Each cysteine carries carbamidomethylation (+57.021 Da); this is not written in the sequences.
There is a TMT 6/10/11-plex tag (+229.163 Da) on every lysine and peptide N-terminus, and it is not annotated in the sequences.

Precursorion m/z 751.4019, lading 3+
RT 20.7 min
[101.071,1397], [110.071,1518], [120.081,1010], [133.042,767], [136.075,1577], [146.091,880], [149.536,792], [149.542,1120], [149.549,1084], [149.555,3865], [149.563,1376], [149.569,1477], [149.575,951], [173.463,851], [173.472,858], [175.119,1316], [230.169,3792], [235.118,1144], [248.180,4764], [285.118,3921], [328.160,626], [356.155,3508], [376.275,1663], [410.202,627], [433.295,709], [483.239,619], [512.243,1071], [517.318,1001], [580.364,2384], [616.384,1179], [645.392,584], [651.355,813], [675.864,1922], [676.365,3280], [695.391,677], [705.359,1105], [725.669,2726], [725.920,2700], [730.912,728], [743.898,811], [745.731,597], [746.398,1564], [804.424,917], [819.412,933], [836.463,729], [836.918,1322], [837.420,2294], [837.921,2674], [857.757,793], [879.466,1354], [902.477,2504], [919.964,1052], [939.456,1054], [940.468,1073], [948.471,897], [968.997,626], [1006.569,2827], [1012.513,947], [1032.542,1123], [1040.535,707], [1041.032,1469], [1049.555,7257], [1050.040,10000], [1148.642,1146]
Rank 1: SSLVGNDAALRDEDFGK
P(correct): 0.90
Mods: only the fixed ones
Monoisotopic mass: 2251.1850 Da
Precursor error: -0.5 ppm
Matched intensity: 24%
Bond coverage: 8 of 16
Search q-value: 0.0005
Taxon: Chaetomium thermophilum
Observed mass: 2251.184 Da
Peaks accounted for:
[101.071,1397] [unassigned], [110.071,1518] [unassigned], [120.081,1010] [immonium F], [133.042,767] [unassigned], [136.075,1577] [unassigned], [146.091,880] [unassigned], [149.536,792] [unassigned], [149.542,1120] [unassigned], [149.549,1084] [unassigned], [149.555,3865] [unassigned], [149.563,1376] [unassigned], [149.569,1477] [unassigned], [149.575,951] [unassigned], [173.463,851] [unassigned], [173.472,858] [unassigned], [175.119,1316] [unassigned], [230.169,3792] [tag ion], [235.118,1144] [unassigned], [248.180,4764] [unassigned], [285.118,3921] [unassigned], [328.160,626] [unassigned], [356.155,3508] [unassigned], [376.275,1663] [y1+], [410.202,627] [unassigned], [433.295,709] [y2+], [483.239,619] [unassigned], [512.243,1071] [unassigned], [517.318,1001] [b3+], [580.364,2384] [y3+], [616.384,1179] [b4+], [645.392,584] [unassigned], [651.355,813] [unassigned], [675.864,1922] [y10++], [676.365,3280] [unassigned], [695.391,677] [y4+], [705.359,1105] [unassigned], [725.669,2726] [unassigned], [725.920,2700] [unassigned], [730.912,728] [unassigned], [743.898,811] [unassigned], [745.731,597] [parent-NH3+++], [746.398,1564] [unassigned], [804.424,917] [unassigned], [819.412,933] [unassigned], [836.463,729] [unassigned], [836.918,1322] [b14++], [837.420,2294] [b14++ isotope], [837.921,2674] [b14++ 2nd isotope], [857.757,793] [unassigned], [879.466,1354] [unassigned], [902.477,2504] [b7+], [919.964,1052] [unassigned], [939.456,1054] [y6+], [940.468,1073] [y6+ isotope], [948.471,897] [unassigned], [968.997,626] [unassigned], [1006.569,2827] [unassigned], [1012.513,947] [unassigned], [1032.542,1123] [unassigned], [1040.535,707] [unassigned], [1041.032,1469] [unassigned], [1049.555,7257] [unassigned], [1050.040,10000] [unassigned], [1148.642,1146] [unassigned]

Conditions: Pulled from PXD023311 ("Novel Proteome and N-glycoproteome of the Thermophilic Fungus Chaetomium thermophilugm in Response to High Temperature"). The sample analysed here came from Thermochaetoides thermophila. Recorded for this sample: strain: CGMCC 3.17990; material: mycelium; medium: CCM medium; time: 3 days growth; temperature: 30, 50 and 55 °C mixed in one TMT set; fraction: 11. Protease for the digest: trypsin. Spectra were acquired by HCD fragmentation; the instrument was Q Exactive Plus.